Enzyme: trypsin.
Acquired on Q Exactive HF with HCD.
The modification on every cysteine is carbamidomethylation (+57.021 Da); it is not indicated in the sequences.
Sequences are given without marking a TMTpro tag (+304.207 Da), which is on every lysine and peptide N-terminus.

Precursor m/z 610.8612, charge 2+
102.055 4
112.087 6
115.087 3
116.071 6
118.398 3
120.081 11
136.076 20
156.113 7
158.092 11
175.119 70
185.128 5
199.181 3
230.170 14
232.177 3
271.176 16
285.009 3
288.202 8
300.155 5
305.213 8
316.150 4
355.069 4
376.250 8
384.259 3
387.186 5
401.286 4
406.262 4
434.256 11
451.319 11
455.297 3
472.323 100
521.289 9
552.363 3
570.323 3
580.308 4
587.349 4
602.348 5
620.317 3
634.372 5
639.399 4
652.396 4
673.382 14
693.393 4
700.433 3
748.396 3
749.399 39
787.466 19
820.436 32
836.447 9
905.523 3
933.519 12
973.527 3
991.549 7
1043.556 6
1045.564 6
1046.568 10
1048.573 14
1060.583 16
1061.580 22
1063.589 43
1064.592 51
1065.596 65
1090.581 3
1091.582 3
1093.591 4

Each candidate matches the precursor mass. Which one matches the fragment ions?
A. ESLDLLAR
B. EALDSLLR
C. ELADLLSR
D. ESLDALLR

Result: D, ESLDALLR. The counts of b and y ions that match are 9 for A, 7 for B, 3 for C and 13 for D.

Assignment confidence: 99%
Explained peaks:
102.055  imm(E)
112.087  imm(R-NH3)
158.092  y1-NH3
175.119  y1
185.128  int. AL
271.176  y2-NH3
288.202  y2
300.155  int. LDA
305.213  intact tag
316.150  int. SLD
384.259  y3-NH3
387.186  int. SLDA
401.286  y3
406.262  a1
434.256  b1
455.297  y4-NH3
472.323  y4
521.289  b2
570.323  y5-NH3
587.349  y5
602.348  precursor-NH3^2
634.372  b3
700.433  y6
749.399  b4
787.466  y7
820.436  b5
905.523  a6
933.519  b6